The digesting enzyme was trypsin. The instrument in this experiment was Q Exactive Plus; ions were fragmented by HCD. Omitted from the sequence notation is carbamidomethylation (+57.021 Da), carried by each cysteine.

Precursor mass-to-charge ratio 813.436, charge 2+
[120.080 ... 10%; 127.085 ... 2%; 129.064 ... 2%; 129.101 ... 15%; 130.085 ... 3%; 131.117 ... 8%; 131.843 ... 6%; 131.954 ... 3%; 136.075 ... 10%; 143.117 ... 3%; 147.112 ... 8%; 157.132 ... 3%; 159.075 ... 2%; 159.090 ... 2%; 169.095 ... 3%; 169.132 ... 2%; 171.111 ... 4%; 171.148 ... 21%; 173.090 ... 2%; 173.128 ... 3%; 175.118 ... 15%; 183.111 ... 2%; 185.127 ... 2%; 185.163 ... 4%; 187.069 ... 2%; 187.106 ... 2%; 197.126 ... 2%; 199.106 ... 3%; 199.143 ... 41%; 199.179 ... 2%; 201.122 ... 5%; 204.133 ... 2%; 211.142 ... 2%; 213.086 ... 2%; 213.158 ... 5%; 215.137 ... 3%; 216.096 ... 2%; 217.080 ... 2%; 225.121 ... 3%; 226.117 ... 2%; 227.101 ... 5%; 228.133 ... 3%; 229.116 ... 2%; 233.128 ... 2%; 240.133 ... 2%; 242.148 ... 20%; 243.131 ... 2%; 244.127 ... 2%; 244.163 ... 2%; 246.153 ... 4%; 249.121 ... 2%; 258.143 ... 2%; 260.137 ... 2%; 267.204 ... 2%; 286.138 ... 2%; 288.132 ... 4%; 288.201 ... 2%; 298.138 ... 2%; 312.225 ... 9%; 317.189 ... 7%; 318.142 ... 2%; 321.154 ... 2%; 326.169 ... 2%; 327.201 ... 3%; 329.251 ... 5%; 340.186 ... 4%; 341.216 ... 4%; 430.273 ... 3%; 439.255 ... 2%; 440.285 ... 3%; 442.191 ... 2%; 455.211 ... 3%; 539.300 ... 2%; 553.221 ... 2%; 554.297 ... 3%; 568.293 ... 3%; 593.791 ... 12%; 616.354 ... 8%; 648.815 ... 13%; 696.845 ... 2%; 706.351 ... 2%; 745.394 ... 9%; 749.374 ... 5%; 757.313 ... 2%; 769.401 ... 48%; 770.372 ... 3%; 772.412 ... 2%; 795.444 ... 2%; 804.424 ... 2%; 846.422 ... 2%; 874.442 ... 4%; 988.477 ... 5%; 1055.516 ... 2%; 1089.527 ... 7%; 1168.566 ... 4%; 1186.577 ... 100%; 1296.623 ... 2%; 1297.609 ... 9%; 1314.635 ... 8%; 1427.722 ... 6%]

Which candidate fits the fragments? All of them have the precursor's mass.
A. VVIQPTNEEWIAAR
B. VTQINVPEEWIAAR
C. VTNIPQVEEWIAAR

Chosen: A (VVIQPTNEEWIAAR). Per candidate, the matched b and y ions number 16 for A, 8 for B and 8 for C.

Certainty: firm
Peak identities: IA-CO internal (157.132); imm. W (159.090); PT-CO internal (171.111); a2+ (171.148); y1+ (175.118); IA internal (185.127); VI-CO internal (185.163); PT internal (199.106); b2+ (199.143); VI internal (213.158); TN internal (216.096); QP internal (226.117); IQ internal (242.148); y2+ (246.153); b3+ (312.225); y3+ (317.189); VIQ internal (341.216); y4+ (430.273); b4+ (440.285); PTNE internal (442.191); y10++ (593.791); y5+ (616.354); y11-H2O++ (648.815); y6+ (745.394); PTNEEW internal (757.313); prec-H2O++ (804.424); y7+ (874.442); y8+ (988.477); y9+ (1089.527); y10-H2O+ (1168.566); y10+ (1186.577); y11-H2O+ (1296.623); y11-NH3+ (1297.609); y11+ (1314.635); y12+ (1427.722)